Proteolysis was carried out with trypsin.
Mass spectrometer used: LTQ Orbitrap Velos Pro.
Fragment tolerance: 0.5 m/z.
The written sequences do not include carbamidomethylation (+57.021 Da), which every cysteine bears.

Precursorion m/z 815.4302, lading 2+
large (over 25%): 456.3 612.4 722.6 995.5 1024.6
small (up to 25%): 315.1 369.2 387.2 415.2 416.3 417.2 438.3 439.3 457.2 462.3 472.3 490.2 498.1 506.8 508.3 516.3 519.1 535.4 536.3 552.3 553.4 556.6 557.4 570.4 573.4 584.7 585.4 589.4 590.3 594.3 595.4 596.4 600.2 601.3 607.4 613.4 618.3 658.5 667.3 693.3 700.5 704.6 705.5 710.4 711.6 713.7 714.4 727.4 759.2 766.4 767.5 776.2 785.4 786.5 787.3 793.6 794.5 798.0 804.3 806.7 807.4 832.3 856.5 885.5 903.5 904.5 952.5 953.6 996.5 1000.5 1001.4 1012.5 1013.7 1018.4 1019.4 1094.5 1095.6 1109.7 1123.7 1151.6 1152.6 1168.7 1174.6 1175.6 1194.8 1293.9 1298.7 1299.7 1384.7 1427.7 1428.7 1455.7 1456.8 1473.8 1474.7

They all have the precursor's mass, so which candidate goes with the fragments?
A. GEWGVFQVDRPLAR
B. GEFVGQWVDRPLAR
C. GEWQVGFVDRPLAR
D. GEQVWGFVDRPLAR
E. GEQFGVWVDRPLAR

Option E: GEQFGVWVDRPLAR. Number of matched b and y ions: 12 for A, 17 for B, 13 for C, 15 for D and 22 for E.

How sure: very strong
Fragment assignments: 612.4 (y5); 722.6 (y12 2+); 456.3 (y4); 995.5 (y8-NH3); 595.4 (y5-NH3); 613.4 (y5 iso1); 1455.7 (b13); 996.5 (y8-NH3 iso1); 1174.6 (b10); 1151.6 (y10-NH3); 618.3 (b6); 806.7 (precursor-H2O 2+); 1018.4 (b9); 710.4 (y6-NH3); 1175.6 (b10 iso1); 1456.8 (b13 iso1); 594.3 (y5-H2O); 601.3 (b6-NH3); 457.2 (y4 iso1); 658.5 (y11 2+); 804.3 (b7); 903.5 (b8); 438.3 (y4-H2O); 1152.6 (y10-NH3 iso1); 600.2 (b6-H2O); 1019.4 (b9 iso1); 315.1 (b3); 727.4 (y6); 596.4 (y5-NH3 iso1); 1298.7 (y11-NH3); 506.8 (y8 2+); 1012.5 (y8); 1299.7 (y11-NH3 iso1); 1384.7 (b12); 711.6 (y6-NH3 iso1); 1427.7 (a13); 1001.4 (b9-NH3); 904.5 (b8 iso1); 1013.7 (y8 iso1); 1000.5 (b9-H2O); 462.3 (b4); 1168.7 (y10); 885.5 (b8-H2O)